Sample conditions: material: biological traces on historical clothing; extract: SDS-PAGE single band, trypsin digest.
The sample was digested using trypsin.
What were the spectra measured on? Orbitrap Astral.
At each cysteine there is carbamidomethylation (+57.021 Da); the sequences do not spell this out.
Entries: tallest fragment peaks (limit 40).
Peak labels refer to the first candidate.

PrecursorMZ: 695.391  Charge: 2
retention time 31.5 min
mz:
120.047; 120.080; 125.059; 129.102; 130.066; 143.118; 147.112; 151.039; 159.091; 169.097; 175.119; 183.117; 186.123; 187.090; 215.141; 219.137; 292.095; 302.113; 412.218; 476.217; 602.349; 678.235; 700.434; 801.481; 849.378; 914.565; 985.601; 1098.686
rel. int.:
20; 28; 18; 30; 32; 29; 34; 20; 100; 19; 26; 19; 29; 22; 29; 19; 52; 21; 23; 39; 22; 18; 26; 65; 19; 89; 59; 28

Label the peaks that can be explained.
175.119 y1, 700.434 y6, 801.481 y7, 914.565 y8, 985.601 y9, 1098.686 y10, 292.095 b3, 476.217 b5, 412.218 b5-CH4SO, 215.141 IT internal

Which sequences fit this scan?
1. GSM[+15.9949]LAITVLELAR	confident, 99%